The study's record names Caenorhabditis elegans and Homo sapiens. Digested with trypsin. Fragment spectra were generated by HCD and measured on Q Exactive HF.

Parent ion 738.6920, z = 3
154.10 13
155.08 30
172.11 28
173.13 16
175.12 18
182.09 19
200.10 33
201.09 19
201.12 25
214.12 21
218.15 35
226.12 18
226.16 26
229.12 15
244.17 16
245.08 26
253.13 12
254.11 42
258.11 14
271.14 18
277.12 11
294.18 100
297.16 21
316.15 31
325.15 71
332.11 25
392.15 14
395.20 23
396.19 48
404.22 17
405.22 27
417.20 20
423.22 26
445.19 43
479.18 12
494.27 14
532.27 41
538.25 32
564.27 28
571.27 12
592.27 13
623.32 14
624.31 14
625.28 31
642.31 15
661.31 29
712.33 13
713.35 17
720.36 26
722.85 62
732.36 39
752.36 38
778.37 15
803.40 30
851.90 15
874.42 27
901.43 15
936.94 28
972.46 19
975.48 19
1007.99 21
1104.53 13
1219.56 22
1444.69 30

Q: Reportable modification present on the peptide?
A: Nope.

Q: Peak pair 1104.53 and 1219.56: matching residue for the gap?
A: The gap amounts to 115.03; the matching residue is aspartate (D) at residue mass 115.03.

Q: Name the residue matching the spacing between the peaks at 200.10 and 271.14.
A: The gap amounts to 71.04; the matching residue is alanine (A) at residue mass 71.04.

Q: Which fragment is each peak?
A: 172.11 is a2 | 182.09 is b2-H2O | 200.10 is b2 | 201.09 is int(AE) | 201.12 is y2-NH3 | 214.12 is int(AAA) | 218.15 is y2 | 226.16 is int(PK) | 229.12 is int(VE) | 245.08 is int(DE) | 253.13 is b3-H2O | 254.11 is b3-NH3 | 258.11 is int(AEG) | 271.14 is b3 | 325.15 is b4-NH3 | 395.20 is b5-H2O | 396.19 is b5-NH3 | 404.22 is y4 | 494.27 is b6-H2O | 532.27 is y6 | 571.27 is int(PKDET) | 623.32 is b7-H2O | 624.31 is b7-NH3 | 642.31 is int(PKDETA) | 661.31 is y7 | 722.85 is y15²⁺ | 732.36 is y8 | 752.36 is b8-H2O | 778.37 is y16-H2O²⁺ | 803.40 is y9 | 851.90 is y17²⁺ | 874.42 is y10 | 901.43 is y18²⁺ | 936.94 is y19²⁺ | 972.46 is y20²⁺ | 975.48 is y11 | 1007.99 is y21²⁺ | 1104.53 is y12 | 1219.56 is y13 | 1444.69 is y15

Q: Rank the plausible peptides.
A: QAAAAVEEPKDETAAAEGAGEAK
Probability correct: 99%

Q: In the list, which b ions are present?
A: b2 and b3.

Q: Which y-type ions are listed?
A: y2, y4, y6, y7, y8, y9, y10, y11, y12, y13, y15, y17, y18, y19, y20 and y21.

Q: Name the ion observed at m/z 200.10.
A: You are looking at b2 at m/z 200.10, which corresponds to the first 2 residues (QA), charge 1+.

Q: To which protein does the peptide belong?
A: Calponin homology domain-containing protein (chdp-1, P91027, Caenorhabditis elegans), residues 285 to 307.